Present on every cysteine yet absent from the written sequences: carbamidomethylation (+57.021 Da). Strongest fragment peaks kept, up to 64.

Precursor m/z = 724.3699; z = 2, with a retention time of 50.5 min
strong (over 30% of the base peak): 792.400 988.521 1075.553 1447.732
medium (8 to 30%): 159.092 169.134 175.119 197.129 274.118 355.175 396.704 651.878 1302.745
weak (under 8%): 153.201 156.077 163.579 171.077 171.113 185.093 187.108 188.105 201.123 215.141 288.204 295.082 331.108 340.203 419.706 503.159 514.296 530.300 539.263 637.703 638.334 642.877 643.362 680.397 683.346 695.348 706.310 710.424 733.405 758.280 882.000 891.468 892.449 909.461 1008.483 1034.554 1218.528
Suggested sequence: VSWSPVPGATQYR (high, 99%)
Modifications: none | Chemical formula: C66H98N18O19 | Error: -0.2 ppm | Cleavages seen: 7 of 12 | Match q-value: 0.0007 | Precursor neutral mass: 1446.725 Da
Peak identities:
- imm(W), 159.092
- PV-CO internal, 169.134
- y1, 175.119
- SP internal, 185.093
- b2, 187.108
- PV internal, 197.129
- SW internal, 274.118
- b3-H2O, 355.175
- y7 2+, 396.704
- b5-H2O, 539.263
- y6, 695.348
- y7, 792.400
- y8, 891.468
- y9, 988.521
- y10, 1075.553
- p, 1447.732

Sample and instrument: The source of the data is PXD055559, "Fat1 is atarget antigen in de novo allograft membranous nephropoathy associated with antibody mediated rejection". Sample: Homo sapiens. Sample conditions: material: kidney allograft glomeruli (laser-microdissected, FFPE). Enzymatic digestion was performed using trypsin. Spectra were acquired on Q Exactive.